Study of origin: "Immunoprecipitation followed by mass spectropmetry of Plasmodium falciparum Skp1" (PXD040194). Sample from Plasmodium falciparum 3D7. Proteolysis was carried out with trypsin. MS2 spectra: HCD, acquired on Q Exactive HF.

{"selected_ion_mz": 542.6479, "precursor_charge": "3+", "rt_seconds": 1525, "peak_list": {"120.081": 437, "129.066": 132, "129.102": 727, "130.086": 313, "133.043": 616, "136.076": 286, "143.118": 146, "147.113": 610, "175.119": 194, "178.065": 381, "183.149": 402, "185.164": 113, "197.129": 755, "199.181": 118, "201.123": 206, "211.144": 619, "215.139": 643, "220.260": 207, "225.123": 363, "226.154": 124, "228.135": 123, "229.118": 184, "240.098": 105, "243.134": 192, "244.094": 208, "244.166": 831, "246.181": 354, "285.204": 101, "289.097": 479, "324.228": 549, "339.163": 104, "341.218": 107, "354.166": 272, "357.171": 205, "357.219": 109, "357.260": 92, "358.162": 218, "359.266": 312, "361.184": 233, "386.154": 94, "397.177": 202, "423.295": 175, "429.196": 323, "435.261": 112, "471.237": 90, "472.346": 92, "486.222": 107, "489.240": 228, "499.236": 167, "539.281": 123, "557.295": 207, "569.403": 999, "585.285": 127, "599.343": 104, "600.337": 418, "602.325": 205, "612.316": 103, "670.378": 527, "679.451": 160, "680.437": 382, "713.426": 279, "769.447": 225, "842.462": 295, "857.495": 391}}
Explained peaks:
147.113: y1
246.181: y2
359.266: y3
472.346: y4
569.403: y5
285.204: y5^2
857.495: y7
599.343: b5
670.378: b6
769.447: b7
129.102: y1-H2O
130.086: y1-NH3
680.437: y6-NH3
324.228: internal PII
358.162: internal DLE
423.295: internal PIIV
429.196: internal DLEA
499.236: internal C[Carbamidomethyl]QPI
133.043: imm(C(cam))
Peptide matches: {"LKDLEAVC[Carbamidomethyl]QPIIVK": 0.99}
PTMs: carbamidomethylation on C8
Theoretical neutral mass: 1624.9222 Da
Matched intensity: 39%
Bonds covered: 8 of 13
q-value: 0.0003
Order not shown by the fragments: L1-E5, C8-Q9